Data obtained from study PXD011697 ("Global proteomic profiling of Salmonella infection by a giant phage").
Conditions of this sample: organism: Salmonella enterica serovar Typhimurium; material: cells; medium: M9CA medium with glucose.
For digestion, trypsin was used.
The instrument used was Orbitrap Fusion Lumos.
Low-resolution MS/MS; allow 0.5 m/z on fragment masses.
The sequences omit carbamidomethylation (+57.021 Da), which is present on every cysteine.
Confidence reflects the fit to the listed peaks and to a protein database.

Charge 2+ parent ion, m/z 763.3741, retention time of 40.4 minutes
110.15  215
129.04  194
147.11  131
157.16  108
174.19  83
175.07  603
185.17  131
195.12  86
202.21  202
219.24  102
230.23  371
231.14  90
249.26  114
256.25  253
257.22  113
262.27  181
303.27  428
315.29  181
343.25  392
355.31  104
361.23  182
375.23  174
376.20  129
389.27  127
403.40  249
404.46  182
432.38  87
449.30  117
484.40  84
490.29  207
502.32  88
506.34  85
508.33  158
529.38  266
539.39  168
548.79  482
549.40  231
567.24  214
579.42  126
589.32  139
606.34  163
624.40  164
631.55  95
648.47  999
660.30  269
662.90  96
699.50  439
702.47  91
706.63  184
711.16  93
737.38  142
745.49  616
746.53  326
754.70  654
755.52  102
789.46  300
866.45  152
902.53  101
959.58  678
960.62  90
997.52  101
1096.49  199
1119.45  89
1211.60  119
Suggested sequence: NSLDHGIEMPEKR
Conf.: very high
Lower-ranked matches: none
Modifications: none; Bond coverage: 12 of 12; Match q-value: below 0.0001; Neutral mass: 1524.734 Da
Labelled peaks:
mz,ion
110.15,Imm-H
157.16,y1-H2O
174.19,a2
175.07,y1
185.17,b2-NH3
202.21,b2
303.27,y2
315.29,b3
432.38,y3
529.38,y4
539.39,a5
548.79,y9²⁺
567.24,b5
606.34,b6-H2O or y10²⁺
624.40,b6
660.30,y5
662.90,y11²⁺
706.63,y12²⁺
737.38,b7
754.70,precursor-H2O²⁺
789.46,y6
866.45,b8
902.53,y7
959.58,y8
960.62,y8 M+1
997.52,b9
1096.49,y9
1211.60,y10